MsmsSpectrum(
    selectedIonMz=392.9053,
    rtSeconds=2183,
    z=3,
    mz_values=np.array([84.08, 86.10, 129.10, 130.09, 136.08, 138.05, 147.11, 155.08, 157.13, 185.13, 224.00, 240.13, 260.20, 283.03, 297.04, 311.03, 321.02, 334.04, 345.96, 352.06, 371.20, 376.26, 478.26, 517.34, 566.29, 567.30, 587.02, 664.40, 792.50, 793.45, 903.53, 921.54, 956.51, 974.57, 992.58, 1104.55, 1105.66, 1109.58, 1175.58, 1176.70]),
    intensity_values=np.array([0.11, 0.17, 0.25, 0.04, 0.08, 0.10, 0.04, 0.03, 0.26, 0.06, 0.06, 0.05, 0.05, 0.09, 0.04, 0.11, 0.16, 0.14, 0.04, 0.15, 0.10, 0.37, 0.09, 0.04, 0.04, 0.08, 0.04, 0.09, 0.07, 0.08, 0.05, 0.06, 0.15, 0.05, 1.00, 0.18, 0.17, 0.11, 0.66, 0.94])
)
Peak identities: 992.58: y8, 1176.70: p, 157.13: a2, 129.10: y1-18, 1105.66: y9, 86.10: immonium L/I, 84.08: immonium K-17, 664.40: y5, 792.50: y6, 185.13: b2, 921.54: y7, 260.20: y2, 974.57: y8-18, 903.53: y7-18, 130.09: y1-17, 517.34: y4, 147.11: y1
Peptide: ALAEKFKELK
Confidence: confident, 99%
Competing matches: none
Modified residues: none
Calculated monoisotopic mass: 1175.6914 Da
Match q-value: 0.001
Protein match: Ribosomal RNA processing protein 36 homolog (RRP36, Q96EU6)
Residues: 221-230
Protein's organism: Homo sapiens
Order taken from the database: K7-E8

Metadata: The specimen is from Homo sapiens. Experimental condition: run type: fraction series; strain: SK-N-MC expressing HLA-A*02:01; material: cells; health: Ewing sarcoma; treatment: untreated; extract: HLA class I peptides (bb7.2 immunoprecipitation); fraction: 7. The analysis was done without digesting the sample with a protease. Instrument for these spectra: Orbitrap Fusion.